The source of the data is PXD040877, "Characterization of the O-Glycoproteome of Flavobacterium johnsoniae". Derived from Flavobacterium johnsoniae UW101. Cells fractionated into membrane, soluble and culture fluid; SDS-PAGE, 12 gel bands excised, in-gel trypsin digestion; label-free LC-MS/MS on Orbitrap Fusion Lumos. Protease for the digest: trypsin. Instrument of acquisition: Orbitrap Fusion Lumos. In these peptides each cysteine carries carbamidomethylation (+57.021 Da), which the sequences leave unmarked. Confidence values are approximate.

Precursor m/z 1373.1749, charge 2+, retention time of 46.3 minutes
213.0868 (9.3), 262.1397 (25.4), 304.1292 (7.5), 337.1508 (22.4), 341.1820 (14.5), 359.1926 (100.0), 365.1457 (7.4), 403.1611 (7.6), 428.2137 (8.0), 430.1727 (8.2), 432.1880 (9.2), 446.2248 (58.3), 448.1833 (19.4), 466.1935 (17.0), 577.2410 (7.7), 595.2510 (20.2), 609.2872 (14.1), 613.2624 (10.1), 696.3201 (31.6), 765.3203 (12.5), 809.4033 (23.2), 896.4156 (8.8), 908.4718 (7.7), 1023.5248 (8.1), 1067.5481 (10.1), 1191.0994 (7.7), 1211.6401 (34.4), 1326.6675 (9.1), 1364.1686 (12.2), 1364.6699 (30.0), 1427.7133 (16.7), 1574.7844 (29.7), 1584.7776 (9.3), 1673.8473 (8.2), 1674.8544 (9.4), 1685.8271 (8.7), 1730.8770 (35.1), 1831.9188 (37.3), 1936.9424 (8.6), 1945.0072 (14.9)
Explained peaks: 359.19 = y3, 446.22 = y4, 1831.92 = y16, 1730.88 = y15, 1211.64 = y10, 696.32 = y6, 1364.67 = p-NH3²⁺, 1574.78 = y13, 262.14 = y2, 809.40 = y7, 337.15 = a4, 595.25 = b6-H2O, 448.18 = b5-H2O, 466.19 = b5, 1427.71 = y12, 1945.01 = y17, 341.18 = y3-H2O, 609.29 = y5, 1364.17 = p-H2O²⁺, 613.26 = b6, 1674.85 = y14 iso1, 213.09 = internal PD, 1326.67 = y11, 896.42 = b9-H2O, 1936.94 = b18, 1673.85 = y14, 1023.52 = y18²⁺, 428.21 = y4-H2O, 908.47 = y8, 1191.10 = y21²⁺, 365.15 = b4
Peptide: SGGYTFSTLTGVFTDRFVLSYSPDK (99%)
Monoisotopic mass: 2744.3334 Da
Precursor error: +0.7 ppm
Share of listed intensity explained: 89%
Residues whose order the peaks leave open: S1-Y4, R16-F17, D24-K25